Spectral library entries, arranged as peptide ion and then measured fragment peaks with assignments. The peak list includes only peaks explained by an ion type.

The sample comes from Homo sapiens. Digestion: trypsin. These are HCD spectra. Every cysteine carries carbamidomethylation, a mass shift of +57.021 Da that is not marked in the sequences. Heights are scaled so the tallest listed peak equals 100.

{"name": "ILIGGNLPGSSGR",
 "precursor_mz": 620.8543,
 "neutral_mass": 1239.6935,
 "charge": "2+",
 "mz_values": [171.1130, 175.1193, 199.1808, 227.1758, 228.1348, 229.0935, 232.1407, 280.6433, 284.1973, 319.1728, 340.2603, 341.2189, 342.1777, 406.2058, 463.2263, 499.2578, 507.7711, 540.3511, 543.2521, 551.3196, 560.2794, 568.3462, 673.3632, 681.4288, 787.4068, 844.4278, 884.4231, 901.4493, 997.5046, 1014.5339, 1127.6173],
 "intensity_values": [3, 2, 69, 65, 4, 5, 2, 3, 3, 2, 2, 3, 14, 2, 5, 2, 3, 2, 6, 5, 99, 4, 13, 2, 8, 19, 5, 100, 3, 62, 5],
 "ion": ["int IG", "y1", "a2", "b2", "int NL", "int GGN", "y2", "y6++", "int LIG", "y3", "b3", "int LIGG", "int IGGN", "y4", "y5", "y11-NH3++", "y11++", "a6", "y6-NH3", "b6-NH3", "y6", "b6", "y7", "b7", "y8", "y9", "y10-NH3", "y10", "y11-NH3", "y11", "y12"]}
Reliability: secure

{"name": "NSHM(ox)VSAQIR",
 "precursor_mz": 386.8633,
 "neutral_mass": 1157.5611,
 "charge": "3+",
 "mz_values": [110.0724, 158.0937, 159.0772, 175.1203, 200.1048, 207.0890, 225.0997, 271.1786, 288.2050, 322.1169, 339.1433, 372.1354, 398.2536, 399.2377, 416.2640, 470.2731, 486.1766, 487.3025, 556.3235, 574.3347, 673.4042, 756.4429, 820.4415],
 "intensity_values": [13, 13, 6, 46, 8, 6, 22, 16, 36, 6, 6, 7, 9, 24, 55, 9, 7, 100, 10, 56, 21, 21, 7],
 "ion": ["immonium H", "y1-NH3", "int SA", "y1", "int AQ", "int SH-H2O", "int SH", "y2-NH3", "y2", "b3-NH3", "b3", "int SHM(ox)", "y3-H2O", "y3-NH3", "y3", "y4-NH3", "b4", "y4", "y5-H2O", "y5", "y6", "y7-CH4SO", "y7"]}
Reliability: secure

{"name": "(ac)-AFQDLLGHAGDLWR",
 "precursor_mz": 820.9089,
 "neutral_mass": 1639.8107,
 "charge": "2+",
 "mz_values": [120.0809, 175.1186, 244.0930, 261.1234, 276.1342, 357.1760, 391.1600, 456.2301, 474.2847, 504.2075, 617.2950, 646.3323, 690.8570, 717.3630, 764.3862, 854.4297, 911.4454, 1024.5319, 1137.6178, 1252.6357, 1380.6978],
 "intensity_values": [34, 19, 17, 6, 19, 5, 60, 6, 28, 54, 22, 8, 5, 23, 18, 26, 100, 42, 8, 24, 7],
 "ion": ["immonium F", "y1", "int QD", "b2", "int FQ", "int QDL", "int FQD", "y8++", "y3", "b4", "b5", "y5", "y12++", "y6", "y13++", "y7", "y8", "y9", "y10", "y11", "y12"]}
Reliability: secure

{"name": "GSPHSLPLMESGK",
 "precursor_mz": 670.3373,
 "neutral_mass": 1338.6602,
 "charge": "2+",
 "mz_values": [104.0534, 110.0719, 129.1026, 130.0866, 147.1130, 204.1347, 207.1244, 224.1033, 235.1193, 291.1667, 322.1518, 351.1784, 361.1620, 379.1730, 402.1992, 420.2093, 448.1942, 466.2049, 471.2274, 540.7805, 549.7850, 551.2498, 561.2789, 579.2890, 589.3061, 598.3111, 661.3331, 761.3864, 874.4710, 943.4944, 961.5029, 1098.5627],
 "intensity_values": [10, 21, 35, 13, 23, 25, 23, 15, 72, 49, 8, 17, 11, 20, 8, 19, 14, 17, 9, 13, 45, 19, 33, 19, 29, 70, 57, 100, 31, 10, 82, 32],
 "ion": ["immonium M", "immonium H", "y1-H2O", "y1-NH3", "y1", "y2", "int PH-CO", "b3-H2O", "int PH", "y3", "int SPH", "a4", "b4-H2O", "b4", "y4-H2O", "y4", "b5-H2O", "b5", "int PLME", "y10-H2O++", "y10++", "y5", "b6-H2O", "b6", "y11-H2O++", "y11++", "precursor-H2O++", "y7", "y8", "y9-H2O", "y9", "y10"]}
Reliability: secure